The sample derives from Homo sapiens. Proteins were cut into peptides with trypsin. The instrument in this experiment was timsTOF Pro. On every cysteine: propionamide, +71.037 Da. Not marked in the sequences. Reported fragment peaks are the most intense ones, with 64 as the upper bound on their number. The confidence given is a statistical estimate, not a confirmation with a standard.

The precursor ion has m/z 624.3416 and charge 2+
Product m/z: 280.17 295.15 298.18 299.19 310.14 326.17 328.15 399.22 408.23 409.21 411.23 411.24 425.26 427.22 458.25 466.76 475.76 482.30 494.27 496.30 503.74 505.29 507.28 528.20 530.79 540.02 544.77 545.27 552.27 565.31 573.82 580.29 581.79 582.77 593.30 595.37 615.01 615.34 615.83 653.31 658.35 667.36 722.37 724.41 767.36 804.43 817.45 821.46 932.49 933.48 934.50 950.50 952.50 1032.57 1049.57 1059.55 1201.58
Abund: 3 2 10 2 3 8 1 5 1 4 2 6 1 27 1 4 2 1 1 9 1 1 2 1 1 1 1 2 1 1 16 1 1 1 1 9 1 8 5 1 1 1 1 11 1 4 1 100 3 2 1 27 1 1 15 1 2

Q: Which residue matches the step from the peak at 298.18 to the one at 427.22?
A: The difference is 129.04, which corresponds to glutamate (E), residue mass 129.04.

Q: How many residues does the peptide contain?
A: Its length is 11 residues.

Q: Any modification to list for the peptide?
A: Nope.

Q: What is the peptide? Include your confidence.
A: TPVEPEVAIHR
Confidence: high
Runners-up: none in contention

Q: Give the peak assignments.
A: 280.17: b3-H2O, 295.15: y2-NH3, 298.18: b3, 326.17: PVE internal, 399.22: a4, 408.23: y3-NH3, 409.21: b4-H2O, 411.24: y7^2, 425.26: y3, 427.22: b4, 466.76: y8-H2O^2, 475.76: y8^2, 496.30: y4, 552.27: PVEPE internal, 565.31: y10-NH3^2, 573.82: y10^2, 595.37: y5, 615.34: prec-H2O^2, 615.83: prec-NH3^2, 653.31: b6, 724.41: y6, 804.43: y7-NH3, 821.46: y7, 932.49: y8-H2O, 933.48: y8-NH3, 950.50: y8, 1049.57: y9